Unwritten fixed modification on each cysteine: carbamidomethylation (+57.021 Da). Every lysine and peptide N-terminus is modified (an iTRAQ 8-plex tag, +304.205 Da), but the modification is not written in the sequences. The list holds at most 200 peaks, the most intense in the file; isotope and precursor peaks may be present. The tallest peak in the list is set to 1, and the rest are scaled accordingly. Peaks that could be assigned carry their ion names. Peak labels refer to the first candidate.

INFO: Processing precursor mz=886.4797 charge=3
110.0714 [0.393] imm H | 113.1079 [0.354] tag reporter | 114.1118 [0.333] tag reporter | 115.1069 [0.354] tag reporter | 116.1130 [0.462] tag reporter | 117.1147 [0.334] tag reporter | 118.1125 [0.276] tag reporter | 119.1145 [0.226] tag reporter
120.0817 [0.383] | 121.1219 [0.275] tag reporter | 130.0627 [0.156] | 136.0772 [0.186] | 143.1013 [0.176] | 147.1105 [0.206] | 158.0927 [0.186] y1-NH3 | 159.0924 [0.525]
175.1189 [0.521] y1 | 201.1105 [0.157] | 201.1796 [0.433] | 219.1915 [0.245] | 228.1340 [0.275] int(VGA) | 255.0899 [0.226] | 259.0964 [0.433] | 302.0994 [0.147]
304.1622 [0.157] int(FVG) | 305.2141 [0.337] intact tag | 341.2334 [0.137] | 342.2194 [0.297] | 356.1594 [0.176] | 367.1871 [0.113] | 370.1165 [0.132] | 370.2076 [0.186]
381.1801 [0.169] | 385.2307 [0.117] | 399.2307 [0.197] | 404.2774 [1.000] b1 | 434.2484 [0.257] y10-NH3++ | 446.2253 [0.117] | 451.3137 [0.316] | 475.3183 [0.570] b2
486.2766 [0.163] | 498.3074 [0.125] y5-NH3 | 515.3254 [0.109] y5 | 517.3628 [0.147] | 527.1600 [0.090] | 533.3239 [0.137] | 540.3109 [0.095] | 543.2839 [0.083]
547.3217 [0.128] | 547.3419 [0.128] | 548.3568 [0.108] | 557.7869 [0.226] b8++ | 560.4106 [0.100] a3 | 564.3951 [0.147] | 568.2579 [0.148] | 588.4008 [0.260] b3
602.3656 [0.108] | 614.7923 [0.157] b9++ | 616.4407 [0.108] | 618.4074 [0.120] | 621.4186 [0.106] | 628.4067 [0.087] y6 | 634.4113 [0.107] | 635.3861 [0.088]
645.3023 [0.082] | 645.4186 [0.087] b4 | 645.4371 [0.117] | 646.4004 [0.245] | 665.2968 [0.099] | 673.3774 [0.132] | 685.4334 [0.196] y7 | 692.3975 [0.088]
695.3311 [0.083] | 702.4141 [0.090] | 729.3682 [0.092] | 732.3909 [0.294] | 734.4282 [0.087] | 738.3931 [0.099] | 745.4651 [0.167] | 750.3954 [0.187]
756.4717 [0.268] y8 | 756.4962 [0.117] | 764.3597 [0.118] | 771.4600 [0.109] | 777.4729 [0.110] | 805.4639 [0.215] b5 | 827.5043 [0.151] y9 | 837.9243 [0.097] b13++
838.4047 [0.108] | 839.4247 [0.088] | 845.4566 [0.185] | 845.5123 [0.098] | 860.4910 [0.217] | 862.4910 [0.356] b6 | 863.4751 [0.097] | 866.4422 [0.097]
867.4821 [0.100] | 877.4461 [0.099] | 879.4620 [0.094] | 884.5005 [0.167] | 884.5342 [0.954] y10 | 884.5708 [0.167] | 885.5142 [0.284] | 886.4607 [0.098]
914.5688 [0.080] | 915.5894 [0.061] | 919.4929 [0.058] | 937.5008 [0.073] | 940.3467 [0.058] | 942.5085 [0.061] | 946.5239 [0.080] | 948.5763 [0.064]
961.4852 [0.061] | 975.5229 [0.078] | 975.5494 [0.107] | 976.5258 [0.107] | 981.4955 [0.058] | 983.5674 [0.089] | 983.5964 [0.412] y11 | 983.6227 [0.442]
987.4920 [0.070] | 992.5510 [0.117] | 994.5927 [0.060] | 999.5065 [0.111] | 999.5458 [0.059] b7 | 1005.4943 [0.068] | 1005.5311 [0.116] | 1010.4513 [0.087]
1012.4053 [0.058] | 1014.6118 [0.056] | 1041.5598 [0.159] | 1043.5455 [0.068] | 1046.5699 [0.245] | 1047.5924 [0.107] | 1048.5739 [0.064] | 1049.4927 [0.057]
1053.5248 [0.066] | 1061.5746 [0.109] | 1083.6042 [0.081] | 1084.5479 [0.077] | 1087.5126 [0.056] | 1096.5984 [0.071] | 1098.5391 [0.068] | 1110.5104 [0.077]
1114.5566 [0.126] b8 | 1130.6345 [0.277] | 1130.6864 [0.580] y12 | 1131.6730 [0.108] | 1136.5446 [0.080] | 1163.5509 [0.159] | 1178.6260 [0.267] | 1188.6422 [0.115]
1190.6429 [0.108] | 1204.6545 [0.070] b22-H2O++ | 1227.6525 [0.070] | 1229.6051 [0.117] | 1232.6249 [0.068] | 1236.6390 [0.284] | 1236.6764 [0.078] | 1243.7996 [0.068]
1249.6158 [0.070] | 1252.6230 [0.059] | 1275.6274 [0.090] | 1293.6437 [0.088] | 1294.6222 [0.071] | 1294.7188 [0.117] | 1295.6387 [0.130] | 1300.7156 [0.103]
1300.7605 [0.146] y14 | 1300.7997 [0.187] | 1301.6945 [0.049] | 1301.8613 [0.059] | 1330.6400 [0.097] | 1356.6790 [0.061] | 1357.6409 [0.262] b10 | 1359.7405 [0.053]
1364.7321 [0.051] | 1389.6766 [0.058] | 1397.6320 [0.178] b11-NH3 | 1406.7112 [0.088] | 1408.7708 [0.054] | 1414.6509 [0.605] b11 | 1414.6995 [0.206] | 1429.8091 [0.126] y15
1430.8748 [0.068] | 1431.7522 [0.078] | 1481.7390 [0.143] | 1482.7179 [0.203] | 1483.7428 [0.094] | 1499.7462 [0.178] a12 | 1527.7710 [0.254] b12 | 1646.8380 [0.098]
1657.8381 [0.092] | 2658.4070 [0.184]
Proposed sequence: VALGCGHDNEGLFVGAAGLLGLGR
Assignment confidence: almost certain, 99%
PTMs: only the fixed ones
Precursor mass error: +4.2 ppm
Intensity explained: 40%
Measured neutral mass: 2656.417 Da
Residues whose order the peaks leave open: L20-G23

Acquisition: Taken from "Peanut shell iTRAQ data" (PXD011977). Sampled organism(s): Arachis hypogaea. Proteolysis: trypsin. The experiment used TripleTOF 5600 as its mass spectrometer.